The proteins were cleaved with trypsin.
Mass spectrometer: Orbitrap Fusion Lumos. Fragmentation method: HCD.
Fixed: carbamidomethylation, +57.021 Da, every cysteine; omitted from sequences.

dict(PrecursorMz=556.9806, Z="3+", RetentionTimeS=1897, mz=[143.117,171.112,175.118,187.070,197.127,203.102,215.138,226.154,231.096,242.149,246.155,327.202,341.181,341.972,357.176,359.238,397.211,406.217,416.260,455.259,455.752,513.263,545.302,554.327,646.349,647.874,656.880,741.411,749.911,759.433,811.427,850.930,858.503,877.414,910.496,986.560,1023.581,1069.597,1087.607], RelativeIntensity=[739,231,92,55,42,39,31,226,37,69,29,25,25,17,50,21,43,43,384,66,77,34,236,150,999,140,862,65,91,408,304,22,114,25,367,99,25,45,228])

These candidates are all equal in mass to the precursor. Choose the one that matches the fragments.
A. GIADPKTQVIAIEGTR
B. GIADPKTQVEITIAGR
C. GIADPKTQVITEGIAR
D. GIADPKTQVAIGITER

Option C, GIADPKTQVITEGIAR. The b and y ion matches total 16 for A, 15 for B, 20 for C and 14 for D.

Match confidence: secure
Peak labels:
- y6, 646.349
- y12^2, 656.880
- a2, 143.117
- y7, 759.433
- y4, 416.260
- b9, 910.496
- b8, 811.427
- y5, 545.302
- b2, 171.112
- y10, 1087.607
- internal PK, 226.154
- internal PKTQV, 554.327
- y12-H2O^2, 647.874
- y8, 858.503
- y9, 986.560
- y1, 175.118
- y14^2, 749.911
- b9^2, 455.752
- b3, 242.149
- internal PKTQ, 455.259
- internal AD, 187.070
- b4, 357.176
- y10-H2O, 1069.597
- b8^2, 406.217
- b8-H2O^2, 397.211
- internal IT-H2O, 197.127
- internal TE-CO, 203.102
- internal TE, 231.096
- internal IT, 215.138
- y2, 246.155
- b10, 1023.581
- internal PKT, 327.202
- internal DPK, 341.181
- y3, 359.238